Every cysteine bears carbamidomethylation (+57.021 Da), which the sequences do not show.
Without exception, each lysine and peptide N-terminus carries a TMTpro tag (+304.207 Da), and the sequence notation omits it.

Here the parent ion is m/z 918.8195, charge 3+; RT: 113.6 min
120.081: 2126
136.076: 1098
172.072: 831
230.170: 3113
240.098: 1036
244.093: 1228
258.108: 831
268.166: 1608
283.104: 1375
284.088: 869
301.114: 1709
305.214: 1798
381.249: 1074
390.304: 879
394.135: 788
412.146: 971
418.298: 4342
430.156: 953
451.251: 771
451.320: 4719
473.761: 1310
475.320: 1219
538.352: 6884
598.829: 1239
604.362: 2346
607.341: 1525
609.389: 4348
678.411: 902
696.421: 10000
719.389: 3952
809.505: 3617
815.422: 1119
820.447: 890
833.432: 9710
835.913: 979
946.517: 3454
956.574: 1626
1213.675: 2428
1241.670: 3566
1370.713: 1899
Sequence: LGEDNIN[-17.0265]VVEGNEQFISASK
Estimated confidence: 0.70
Alternatives: something unlisted (prob. 0.30)
Observed mass: 2753.437 Da
Peaks accounted for: 120.081 = Imm-F, 172.072 = int. GN, 240.098 = int. EQ-H2O, 244.093 = int. NE, 258.108 = int. EQ, 283.104 = int. EGN-H2O, 301.114 = int. EGN, 305.214 = whole tag, 390.304 = a1, 418.298 = b1, 430.156 = int. EGNE, 451.320 = y1, 475.320 = b2, 538.352 = y2, 598.829 = y8-NH3^2+, 604.362 = b3, 607.341 = y8^2+, 609.389 = y3, 678.411 = y4-H2O, 696.421 = y4, 719.389 = b4, 809.505 = y5, 815.422 = b5-H2O, 833.432 = b5, 946.517 = b6, 956.574 = y6, 1213.675 = y8, 1241.670 = b9, 1370.713 = b10

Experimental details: Material from Homo sapiens was analysed. enzyme=trypsin. Instrument = Orbitrap Exploris 480; fragmentation = HCD.